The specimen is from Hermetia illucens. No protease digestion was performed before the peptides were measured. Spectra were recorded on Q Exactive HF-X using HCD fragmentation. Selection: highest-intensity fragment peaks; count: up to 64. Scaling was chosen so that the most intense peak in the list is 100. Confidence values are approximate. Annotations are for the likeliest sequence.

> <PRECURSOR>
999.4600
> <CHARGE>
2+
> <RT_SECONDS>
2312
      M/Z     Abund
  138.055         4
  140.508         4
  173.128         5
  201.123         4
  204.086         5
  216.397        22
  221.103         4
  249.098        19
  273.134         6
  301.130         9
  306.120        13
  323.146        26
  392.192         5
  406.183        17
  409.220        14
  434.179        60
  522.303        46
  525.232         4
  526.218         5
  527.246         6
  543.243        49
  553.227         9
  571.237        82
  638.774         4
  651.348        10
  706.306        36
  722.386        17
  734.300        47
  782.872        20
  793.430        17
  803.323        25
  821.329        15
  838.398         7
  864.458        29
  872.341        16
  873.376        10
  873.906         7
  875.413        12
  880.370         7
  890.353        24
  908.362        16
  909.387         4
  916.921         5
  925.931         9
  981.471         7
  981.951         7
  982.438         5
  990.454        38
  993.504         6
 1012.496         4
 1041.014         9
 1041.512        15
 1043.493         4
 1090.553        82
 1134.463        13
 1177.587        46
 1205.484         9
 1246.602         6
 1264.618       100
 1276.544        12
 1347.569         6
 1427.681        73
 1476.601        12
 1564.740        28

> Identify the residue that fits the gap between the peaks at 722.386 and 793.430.
For a gap of 71.044, the match is alanine (A), with residue mass 71.037.

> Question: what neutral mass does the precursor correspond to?
The calculation (m/z − 1.00728) × 2 returns 1996.905 Da.

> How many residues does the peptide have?
Residues: 18.

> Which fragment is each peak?
y(3) (409.22); y(4) (522.30); y(5) (651.35); y(6) (722.39); y(7) (793.43); y(8) (864.46); y(9) (993.50); y(10) (1090.55); y(11) (1177.59); y(12) (1264.62); y(13) (1427.68); y(14) (1564.74); y(14)^2+ (782.87); y(16)^2+ (875.41); b(2) (249.10); b(3) (306.12); b(4) (434.18); b(5) (571.24); b(6) (734.30); b(7) (821.33); b(8) (908.36); b(10) (1134.46); b(11) (1205.48); b(12) (1276.54); b(12)^2+ (638.77); b(13) (1347.57); b(14) (1476.60); b(17)^2+ (916.92); y(3)-NH3 (392.19); y(12)-H2O (1246.60); y(15)-NH3^2+ (838.40); b(5)-H2O (553.23); b(7)-H2O (803.32); b(8)-H2O (890.35); a(2) (221.10); a(4) (406.18); a(5) (543.24); a(6) (706.31); a(8) (880.37); precursor-H2O^2+ (990.45); HY-CO internal (273.13); HY internal (301.13); HGQ internal (323.15)

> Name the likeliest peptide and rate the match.
(pyro)-QHGQHYSSPEAAAEIRSF, probability 99%

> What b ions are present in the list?
b2, b3, b4, b5, b6, b7, b8, b10, b11, b12, b13, b14 and b17.